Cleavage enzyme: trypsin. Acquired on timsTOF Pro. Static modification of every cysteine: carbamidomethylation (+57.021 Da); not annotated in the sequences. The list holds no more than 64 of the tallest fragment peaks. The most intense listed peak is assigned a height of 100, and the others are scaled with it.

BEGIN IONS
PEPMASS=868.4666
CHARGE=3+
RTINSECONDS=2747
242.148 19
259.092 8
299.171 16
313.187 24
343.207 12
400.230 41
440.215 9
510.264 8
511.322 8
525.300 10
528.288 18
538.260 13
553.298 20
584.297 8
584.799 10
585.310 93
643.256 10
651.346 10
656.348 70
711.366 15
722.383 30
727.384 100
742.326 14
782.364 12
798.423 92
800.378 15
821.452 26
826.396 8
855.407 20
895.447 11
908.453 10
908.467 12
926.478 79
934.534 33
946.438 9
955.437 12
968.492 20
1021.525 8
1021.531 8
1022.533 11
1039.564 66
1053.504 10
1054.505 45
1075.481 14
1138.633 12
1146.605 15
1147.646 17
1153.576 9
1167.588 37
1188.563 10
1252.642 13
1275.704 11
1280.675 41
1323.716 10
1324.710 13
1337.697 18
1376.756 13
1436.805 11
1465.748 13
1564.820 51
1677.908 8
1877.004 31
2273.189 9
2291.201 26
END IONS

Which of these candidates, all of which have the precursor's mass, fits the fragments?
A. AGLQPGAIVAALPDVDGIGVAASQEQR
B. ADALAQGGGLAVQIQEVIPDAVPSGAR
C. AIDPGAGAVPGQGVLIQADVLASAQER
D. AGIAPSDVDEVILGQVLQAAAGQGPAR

D - AGIAPSDVDEVILGQVLQAAAGQGPAR.

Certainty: 99%
Peak assignments:
242.148,b3
299.171,int. LGQ
313.187,b4
343.207,y3
400.230,y4
528.288,y5
585.310,y6
643.256,int. PSDVDE
656.348,y7
711.366,b8
727.384,y8
798.423,y9
826.396,b9
926.478,y10
955.437,b10
1022.533,y11-NH3
1039.564,y11
1054.505,b11
1138.633,y12
1167.588,b12
1280.675,b13
1323.716,y14
1324.710,y14 13C
1337.697,b14
1436.805,y15
1465.748,b15
1564.820,b16
1677.908,b17
1877.004,b19
2273.189,y23-H2O
2291.201,y23